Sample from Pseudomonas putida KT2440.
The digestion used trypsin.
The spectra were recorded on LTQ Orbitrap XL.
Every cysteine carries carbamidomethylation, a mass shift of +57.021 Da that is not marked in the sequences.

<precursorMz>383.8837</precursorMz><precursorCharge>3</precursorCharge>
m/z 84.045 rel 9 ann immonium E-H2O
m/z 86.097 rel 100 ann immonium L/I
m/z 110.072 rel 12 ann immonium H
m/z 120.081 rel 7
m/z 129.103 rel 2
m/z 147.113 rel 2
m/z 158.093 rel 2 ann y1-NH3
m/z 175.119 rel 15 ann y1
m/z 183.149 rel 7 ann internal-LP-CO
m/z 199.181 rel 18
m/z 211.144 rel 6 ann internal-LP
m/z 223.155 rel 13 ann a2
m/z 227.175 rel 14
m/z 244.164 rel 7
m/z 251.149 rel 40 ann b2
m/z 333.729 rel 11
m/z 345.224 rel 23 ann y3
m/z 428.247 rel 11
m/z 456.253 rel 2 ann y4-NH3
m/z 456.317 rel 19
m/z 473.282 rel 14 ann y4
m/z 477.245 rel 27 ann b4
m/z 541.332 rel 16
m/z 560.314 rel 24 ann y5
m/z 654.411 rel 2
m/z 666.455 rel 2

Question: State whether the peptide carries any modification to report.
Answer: No, none to report.

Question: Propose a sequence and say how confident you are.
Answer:
  HLPEISQGLR [99%]

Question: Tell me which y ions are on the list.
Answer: y1, y3, y4 and y5.

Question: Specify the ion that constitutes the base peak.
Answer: It is immonium L/I at m/z 86.097: the immonium ion of leucine or isoleucine.

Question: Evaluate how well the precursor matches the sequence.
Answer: Theoretical m/z 383.8840; mass error -0.8 ppm.

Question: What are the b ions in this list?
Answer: b2 and b4.